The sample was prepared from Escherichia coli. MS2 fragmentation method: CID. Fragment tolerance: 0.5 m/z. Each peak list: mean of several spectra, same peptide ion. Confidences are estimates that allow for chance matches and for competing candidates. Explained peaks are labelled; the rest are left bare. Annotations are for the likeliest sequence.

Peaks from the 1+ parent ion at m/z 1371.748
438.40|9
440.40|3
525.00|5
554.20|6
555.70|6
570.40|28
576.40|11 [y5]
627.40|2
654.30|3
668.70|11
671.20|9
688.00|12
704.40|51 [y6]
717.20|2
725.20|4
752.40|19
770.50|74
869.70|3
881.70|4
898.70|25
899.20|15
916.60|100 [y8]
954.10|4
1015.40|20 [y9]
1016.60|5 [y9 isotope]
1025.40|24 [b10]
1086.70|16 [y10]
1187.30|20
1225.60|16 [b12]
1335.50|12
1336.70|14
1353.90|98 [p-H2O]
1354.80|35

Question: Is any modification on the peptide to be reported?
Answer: Negative.

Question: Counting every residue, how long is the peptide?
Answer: 13 residues long.

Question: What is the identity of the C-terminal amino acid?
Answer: Lysine, K.

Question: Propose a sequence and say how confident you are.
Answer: IATAVPDKNDTVK [very high, 99%]

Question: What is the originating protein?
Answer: Thiosulfate sulfurtransferase PspE (pspE, P23857), residues 52 to 64.

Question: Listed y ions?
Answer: y5, y6, y8, y9 and y10.